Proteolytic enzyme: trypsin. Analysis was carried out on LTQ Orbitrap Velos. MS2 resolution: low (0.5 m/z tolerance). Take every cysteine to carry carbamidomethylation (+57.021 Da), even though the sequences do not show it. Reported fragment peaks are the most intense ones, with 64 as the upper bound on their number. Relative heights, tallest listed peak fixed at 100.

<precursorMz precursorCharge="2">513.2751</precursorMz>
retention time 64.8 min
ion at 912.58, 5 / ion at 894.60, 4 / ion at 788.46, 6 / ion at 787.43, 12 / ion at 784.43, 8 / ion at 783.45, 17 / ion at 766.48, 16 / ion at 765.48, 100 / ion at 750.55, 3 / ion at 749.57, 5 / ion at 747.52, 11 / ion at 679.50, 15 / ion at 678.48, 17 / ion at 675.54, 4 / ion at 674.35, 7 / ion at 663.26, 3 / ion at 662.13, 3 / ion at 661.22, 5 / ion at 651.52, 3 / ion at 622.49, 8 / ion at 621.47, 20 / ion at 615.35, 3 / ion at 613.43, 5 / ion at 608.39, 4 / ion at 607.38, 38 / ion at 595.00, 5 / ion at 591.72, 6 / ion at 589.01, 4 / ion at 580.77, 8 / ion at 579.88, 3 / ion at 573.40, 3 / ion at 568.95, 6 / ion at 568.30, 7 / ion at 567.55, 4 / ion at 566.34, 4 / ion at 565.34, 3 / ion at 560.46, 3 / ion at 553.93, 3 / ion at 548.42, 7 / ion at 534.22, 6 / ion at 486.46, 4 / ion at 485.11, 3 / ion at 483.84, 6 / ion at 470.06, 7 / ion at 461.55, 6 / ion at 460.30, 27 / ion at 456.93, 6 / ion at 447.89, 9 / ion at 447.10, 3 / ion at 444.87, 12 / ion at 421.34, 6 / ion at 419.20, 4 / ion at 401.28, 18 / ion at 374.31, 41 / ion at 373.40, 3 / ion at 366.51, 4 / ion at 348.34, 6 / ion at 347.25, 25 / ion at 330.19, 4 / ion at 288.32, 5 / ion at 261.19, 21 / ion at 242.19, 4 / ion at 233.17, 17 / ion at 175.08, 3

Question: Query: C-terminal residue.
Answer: That is arginine (R).

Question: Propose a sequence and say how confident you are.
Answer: LFSAFLGDR
Certainty: confident, 99%

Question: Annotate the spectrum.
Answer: 347.25: y3+ +GDR; 460.30: y4+ +L; 607.38: y5+ +F; 678.48: y6+ +A; 765.48: y7+ +S; 912.58: y8+ +F; 261.19: b2+ +LF; 566.34: b5+ +SAF; 679.50: b6+ +L; 747.52: y7-H2O+; 374.31: y7-H2O++; 894.60: y8-H2O+; 447.89: y8-H2O++; 401.28: b4-H2O+; 548.42: b5-H2O+; 233.17: a2+; 608.39: y5+ 13C; 766.48: y7+ 13C

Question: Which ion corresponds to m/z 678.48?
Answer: m/z 678.48, ion y6+, the last 6 residues (AFLGDR), charge 1+.